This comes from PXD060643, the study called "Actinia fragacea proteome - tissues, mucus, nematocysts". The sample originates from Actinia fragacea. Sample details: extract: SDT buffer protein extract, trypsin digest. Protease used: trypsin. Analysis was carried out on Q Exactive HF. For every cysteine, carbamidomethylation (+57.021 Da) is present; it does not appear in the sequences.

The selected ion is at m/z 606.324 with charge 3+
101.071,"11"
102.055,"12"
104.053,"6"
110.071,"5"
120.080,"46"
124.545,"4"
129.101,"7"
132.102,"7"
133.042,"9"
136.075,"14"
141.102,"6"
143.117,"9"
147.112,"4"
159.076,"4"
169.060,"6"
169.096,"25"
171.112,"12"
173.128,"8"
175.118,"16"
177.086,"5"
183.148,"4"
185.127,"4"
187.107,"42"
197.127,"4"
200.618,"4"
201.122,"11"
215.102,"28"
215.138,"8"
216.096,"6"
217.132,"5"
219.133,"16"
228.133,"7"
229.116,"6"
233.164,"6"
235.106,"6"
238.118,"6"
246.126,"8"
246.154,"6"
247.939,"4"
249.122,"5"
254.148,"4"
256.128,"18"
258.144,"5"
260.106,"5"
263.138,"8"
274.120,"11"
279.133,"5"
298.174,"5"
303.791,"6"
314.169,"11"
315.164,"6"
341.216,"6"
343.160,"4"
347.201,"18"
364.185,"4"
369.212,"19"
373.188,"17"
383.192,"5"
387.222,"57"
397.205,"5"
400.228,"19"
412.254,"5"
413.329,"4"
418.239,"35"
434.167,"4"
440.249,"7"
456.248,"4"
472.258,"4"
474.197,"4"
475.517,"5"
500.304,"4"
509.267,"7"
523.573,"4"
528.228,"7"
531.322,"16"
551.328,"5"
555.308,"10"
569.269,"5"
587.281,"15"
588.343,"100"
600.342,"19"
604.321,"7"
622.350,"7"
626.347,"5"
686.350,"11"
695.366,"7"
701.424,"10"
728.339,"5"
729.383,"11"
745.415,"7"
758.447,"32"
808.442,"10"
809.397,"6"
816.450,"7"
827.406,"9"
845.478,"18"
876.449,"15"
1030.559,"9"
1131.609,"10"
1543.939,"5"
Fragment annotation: 175.118 is y1; 246.154 is y2; 347.201 is y3; 418.239 is y4; 531.322 is y5; 588.343 is y6; 701.424 is y7; 758.447 is y8; 845.478 is y9; 1030.559 is y12; 1131.609 is y13; 215.102 is b2; 314.169 is b3; 474.197 is b4; 587.281 is b5; 686.350 is b6; 400.228 is y4-H2O; 200.618 is y4-H2O^2; 569.269 is b5-H2O; 187.107 is a2; 216.096 is int. TGG; 228.133 is int. GLG; 258.144 is int. VTG; 315.164 is int. VTGG; 341.216 is int. GLGL; 373.188 is int. VCL; 472.258 is int. VVCL; 133.042 is imm(C(cam))
Putative peptide: DVVCLVTGGASGLGLATAR
Probability: 99%
Matched intensity: 43%; Observed mass: 1815.950 Da